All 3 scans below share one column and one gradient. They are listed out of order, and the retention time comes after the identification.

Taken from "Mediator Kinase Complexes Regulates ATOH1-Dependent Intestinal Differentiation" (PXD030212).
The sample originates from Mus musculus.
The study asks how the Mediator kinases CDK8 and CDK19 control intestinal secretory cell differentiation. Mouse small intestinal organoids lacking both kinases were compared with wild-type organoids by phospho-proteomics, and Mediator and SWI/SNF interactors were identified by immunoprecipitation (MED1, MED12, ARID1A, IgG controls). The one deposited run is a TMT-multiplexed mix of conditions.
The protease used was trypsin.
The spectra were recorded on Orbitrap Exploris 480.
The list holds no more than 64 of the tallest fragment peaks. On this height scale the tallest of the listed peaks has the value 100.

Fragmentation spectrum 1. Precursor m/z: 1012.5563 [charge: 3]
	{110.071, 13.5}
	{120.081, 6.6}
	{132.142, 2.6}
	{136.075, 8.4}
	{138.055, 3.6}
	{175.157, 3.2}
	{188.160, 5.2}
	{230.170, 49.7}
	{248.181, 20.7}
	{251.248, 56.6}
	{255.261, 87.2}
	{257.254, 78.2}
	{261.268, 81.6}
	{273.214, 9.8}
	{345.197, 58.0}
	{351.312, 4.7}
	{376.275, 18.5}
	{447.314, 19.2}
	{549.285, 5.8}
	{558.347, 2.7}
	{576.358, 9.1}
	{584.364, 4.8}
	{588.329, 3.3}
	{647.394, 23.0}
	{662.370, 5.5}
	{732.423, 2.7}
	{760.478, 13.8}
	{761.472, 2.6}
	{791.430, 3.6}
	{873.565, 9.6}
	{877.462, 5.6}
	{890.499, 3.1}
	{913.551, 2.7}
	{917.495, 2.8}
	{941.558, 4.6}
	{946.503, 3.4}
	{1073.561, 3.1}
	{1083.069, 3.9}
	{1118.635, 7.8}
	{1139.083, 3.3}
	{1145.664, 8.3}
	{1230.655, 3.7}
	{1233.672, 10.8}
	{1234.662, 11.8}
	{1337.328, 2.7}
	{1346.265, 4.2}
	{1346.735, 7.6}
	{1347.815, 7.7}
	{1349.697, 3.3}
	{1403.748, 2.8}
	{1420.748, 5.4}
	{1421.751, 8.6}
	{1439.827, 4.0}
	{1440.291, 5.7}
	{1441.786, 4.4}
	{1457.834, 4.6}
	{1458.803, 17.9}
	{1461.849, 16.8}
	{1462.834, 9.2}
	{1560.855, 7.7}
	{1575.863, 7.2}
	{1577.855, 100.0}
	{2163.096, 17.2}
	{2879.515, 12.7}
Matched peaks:
* 376.275 = y1 +K(tmt)
* 447.314 = y2 +A
* 576.358 = y3 +E
* 647.394 = y4 +A
* 760.478 = y5 +L
* 873.565 = y6 +L
* 1145.664 = y9 +SAN
* 1458.803 = y12 +PSQ(deam)
* 345.197 = b1 +(tmt)-N(deam)
* 549.285 = b3 +GF
* 662.370 = b4 +I
* 877.462 = b6 +QS
* 1347.815 = b8 +LK(tmt)
* 1462.834 = b9 +D
* 1577.855 = b10 +D
* 2163.096 = b16
* 1230.655 = b19 2+ +LLA
* 558.347 = y3-H2O
* 1441.786 = y12-NH3
* 120.081 = immonium F
* 230.170 = cleaved tag
Sequence: (tmt)-N(deam)GFIQSLK(tmt)DDPSQ(deam)SANLLAEAK(tmt) (0.90); else (tmt)-N(deam)GFIQSLK(tmt)DDPSQSAN(deam)LLAEAK(tmt) (0.10)
The doubt is over which residue is modified.
RT: 117.2 min

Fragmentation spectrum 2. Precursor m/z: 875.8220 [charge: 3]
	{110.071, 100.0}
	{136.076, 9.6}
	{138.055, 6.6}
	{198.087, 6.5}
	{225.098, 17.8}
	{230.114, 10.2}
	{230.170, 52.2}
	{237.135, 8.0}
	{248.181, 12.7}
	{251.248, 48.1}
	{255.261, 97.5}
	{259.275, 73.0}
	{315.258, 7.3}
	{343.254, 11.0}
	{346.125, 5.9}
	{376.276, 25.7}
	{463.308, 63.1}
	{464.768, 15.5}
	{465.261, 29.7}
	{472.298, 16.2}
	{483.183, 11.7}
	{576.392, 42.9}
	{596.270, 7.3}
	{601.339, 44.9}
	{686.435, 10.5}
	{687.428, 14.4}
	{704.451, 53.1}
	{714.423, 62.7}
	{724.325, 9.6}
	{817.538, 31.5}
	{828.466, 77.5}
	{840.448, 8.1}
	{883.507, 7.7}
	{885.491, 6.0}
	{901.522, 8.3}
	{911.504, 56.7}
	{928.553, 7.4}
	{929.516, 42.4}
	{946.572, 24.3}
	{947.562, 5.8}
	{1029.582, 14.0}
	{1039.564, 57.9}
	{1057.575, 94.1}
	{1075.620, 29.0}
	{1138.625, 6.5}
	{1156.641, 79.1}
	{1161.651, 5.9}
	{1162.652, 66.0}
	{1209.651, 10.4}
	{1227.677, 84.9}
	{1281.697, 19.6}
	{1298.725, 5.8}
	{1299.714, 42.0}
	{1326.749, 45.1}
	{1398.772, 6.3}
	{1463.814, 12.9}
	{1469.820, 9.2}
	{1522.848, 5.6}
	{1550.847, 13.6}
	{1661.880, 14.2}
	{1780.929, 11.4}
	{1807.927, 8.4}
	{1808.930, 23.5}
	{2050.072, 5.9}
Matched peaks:
* 376.276 = y1 +K(tmt)
* 463.308 = y2 +S
* 576.392 = y3 +I
* 704.451 = y4 +Q
* 817.538 = y5 +I
* 946.572 = y6 +Q(deam)
* 1075.620 = y7 +E
* 1162.652 = y8 +S
* 1299.714 = y9 +H
* 1398.772 = y10 +V
* 1469.820 = y11 +A
* 343.254 = b1 +(tmt)-I
* 472.298 = b2 +E
* 601.339 = b3 +E
* 714.423 = b4 +L
* 828.466 = b5 +N
* 929.516 = b6 +T
* 1057.575 = b7 +Q
* 1156.641 = b8 +V
* 1227.677 = b9 +A
* 1326.749 = b10 +V
* 1463.814 = b11 +H
* 1550.847 = b12 +S
* 840.448 = b13 2+ +E
* 1808.930 = b14 +Q(deam)
* 2050.072 = b16 +IQ
* 686.435 = y4-H2O
* 687.428 = y4-NH3
* 1281.697 = y9-H2O
* 911.504 = b6-H2O
* 1039.564 = b7-H2O
* 1138.625 = b8-H2O
* 1661.880 = b13-H2O
* 315.258 = a1
* 901.522 = a6
* 1029.582 = a7
* 1522.848 = a12
* 1780.929 = a14
* 225.098 = internal-HS
* 230.114 = internal-TQ
* 237.135 = internal-VH
* 346.125 = internal-SEQ(deam)
* 483.183 = internal-HSEQ(deam)
* 110.071 = immonium H
* 230.170 = cleaved tag
Sequence: (tmt)-IEELNTQVAVHSEQ(deam)IQISK(tmt) (0.99)
RT: 91.6 min

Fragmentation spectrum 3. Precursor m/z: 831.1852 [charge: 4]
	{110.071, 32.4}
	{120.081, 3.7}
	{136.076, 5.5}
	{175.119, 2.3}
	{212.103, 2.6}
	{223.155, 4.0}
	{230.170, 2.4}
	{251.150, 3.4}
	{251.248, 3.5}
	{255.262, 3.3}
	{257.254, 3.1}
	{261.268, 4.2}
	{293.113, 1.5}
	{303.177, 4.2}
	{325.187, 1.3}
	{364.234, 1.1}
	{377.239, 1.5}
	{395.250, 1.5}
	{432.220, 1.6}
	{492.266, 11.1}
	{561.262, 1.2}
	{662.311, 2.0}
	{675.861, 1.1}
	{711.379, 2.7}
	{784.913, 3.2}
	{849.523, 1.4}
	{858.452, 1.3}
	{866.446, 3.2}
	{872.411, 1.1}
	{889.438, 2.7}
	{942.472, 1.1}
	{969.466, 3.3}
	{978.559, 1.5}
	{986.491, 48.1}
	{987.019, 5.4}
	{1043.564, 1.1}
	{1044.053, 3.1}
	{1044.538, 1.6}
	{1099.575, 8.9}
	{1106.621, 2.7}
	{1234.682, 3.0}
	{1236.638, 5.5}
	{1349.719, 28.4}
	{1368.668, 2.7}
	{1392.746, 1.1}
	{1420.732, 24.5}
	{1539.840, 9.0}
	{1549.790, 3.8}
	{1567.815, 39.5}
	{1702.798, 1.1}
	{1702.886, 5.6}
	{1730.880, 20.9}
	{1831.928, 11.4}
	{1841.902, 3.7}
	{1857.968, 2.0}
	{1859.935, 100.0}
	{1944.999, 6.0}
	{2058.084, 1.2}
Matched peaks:
* 175.119 = y1 +R
* 303.177 = y2 +Q
* 432.220 = y3 +E
* 561.262 = y4 +E
* 662.311 = y5 +T
* 889.438 = y7 +NL
* 986.491 = y8 +P
* 1099.575 = y9 +L
* 1236.638 = y10 +H
* 377.239 = b1 +(tmt)-F
* 492.266 = b2 +N(deam)
* 849.523 = b3 +K(tmt)
* 978.559 = b4 +E
* 1106.621 = b5 +Q
* 1234.682 = b6 +Q
* 1349.719 = b7 +N(deam)
* 1567.815 = b9 +AF
* 1730.880 = b10 +Y
* 1859.935 = b11 +E
* 872.411 = y7-NH3
* 969.466 = y8-NH3
* 1841.902 = b11-H2O
* 1702.886 = a10
* 1831.928 = a11
* 212.103 = internal-PN
* 223.155 = internal-LH-CO
* 251.150 = internal-LH
* 293.113 = internal-YE
* 325.187 = internal-LPN
* 364.234 = internal-ILH
* 110.071 = immonium H
* 120.081 = immonium F
* 136.076 = immonium Y
* 230.170 = cleaved tag
Sequence: (tmt)-FN(deam)K(tmt)EQQN(deam)AFYEILHLPNLTEEQR (0.95)
RT: 124.7 min